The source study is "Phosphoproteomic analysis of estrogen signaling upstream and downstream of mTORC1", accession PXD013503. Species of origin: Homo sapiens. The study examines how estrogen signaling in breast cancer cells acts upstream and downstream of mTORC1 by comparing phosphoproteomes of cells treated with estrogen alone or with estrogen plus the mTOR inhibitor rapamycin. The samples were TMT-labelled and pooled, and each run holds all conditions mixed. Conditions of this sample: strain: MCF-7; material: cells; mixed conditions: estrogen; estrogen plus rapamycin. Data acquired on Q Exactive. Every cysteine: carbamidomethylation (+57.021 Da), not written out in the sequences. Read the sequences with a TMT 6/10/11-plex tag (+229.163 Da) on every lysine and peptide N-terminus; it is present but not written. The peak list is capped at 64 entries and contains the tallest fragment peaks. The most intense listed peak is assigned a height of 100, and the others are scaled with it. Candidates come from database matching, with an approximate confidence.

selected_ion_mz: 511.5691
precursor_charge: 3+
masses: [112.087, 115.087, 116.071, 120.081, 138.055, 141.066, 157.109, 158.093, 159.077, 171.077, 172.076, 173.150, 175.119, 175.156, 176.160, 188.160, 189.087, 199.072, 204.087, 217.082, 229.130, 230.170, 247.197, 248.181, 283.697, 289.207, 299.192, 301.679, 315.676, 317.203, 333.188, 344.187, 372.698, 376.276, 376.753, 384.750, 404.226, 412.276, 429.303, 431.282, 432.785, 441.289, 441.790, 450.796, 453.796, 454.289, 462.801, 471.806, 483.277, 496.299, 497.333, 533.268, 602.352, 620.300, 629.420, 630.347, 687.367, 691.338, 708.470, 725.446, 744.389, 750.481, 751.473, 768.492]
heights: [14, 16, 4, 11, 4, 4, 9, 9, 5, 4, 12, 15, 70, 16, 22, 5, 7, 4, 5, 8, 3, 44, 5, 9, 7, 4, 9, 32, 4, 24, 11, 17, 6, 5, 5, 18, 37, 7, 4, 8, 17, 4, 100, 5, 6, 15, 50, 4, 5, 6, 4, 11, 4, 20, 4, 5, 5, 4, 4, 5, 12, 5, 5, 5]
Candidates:
- SPS[Phospho]FGGASEASAR, 90%
- S[Phospho]PSFGGASEASAR, 10%
Positional isomers that this scan does not fully resolve.
Mass error: -1.1 ppm | Species: Homo sapiens | Precursor neutral mass: 1531.685 Da
Explained peaks under the best match: y1 175.119, cleaved tag 230.170, y4 404.226, b1 317.203, y6 620.300, imm(R-NH3) 112.087, b6-H3PO4 744.389, y5 533.268, y3 333.188, imm(F) 120.081, y1-NH3 158.093, y1-H2O 157.109, b3-H3PO4 483.277, b4-H3PO4 630.347, b5-H3PO4 687.367, a1 289.207, y7 691.338, y2-NH3 229.130